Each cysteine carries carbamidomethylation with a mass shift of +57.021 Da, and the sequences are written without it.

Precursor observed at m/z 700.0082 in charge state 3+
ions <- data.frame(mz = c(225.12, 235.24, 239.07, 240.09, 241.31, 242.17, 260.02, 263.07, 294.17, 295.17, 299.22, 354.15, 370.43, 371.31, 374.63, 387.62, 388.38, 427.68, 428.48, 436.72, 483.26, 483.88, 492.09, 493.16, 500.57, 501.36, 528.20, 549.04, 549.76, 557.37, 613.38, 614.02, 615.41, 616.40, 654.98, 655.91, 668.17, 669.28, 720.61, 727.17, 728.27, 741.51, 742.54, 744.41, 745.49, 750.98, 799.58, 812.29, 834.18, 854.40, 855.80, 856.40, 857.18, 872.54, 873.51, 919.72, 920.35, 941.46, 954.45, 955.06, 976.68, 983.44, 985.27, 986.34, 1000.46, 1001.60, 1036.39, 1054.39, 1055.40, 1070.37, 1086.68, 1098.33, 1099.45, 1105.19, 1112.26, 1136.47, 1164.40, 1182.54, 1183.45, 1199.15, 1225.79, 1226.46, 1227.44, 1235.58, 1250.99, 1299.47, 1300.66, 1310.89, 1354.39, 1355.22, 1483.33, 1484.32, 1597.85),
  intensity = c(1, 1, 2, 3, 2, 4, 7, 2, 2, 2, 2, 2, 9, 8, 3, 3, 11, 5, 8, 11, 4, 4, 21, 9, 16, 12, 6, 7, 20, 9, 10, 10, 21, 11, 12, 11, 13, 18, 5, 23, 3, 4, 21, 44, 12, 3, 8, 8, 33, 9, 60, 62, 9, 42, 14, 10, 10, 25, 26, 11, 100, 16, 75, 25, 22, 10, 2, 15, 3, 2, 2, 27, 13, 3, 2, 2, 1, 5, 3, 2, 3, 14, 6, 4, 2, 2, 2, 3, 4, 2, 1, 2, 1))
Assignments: none
Peptide call: unknown
Observed mass: 2097.003 Da

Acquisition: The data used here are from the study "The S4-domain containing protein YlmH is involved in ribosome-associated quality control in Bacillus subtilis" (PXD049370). The sample under study is from Bacillus subtilis subsp. subtilis str. 168. Recorded for this sample: strain: 168; material: cells; medium: LB; extract: anti-FLAG affinity pull-down, in-gel tryptic digest. The proteins had been digested by trypsin. The mass spectrometer was Q Exactive Plus. Low-resolution MS/MS; allow 0.5 m/z on fragment masses.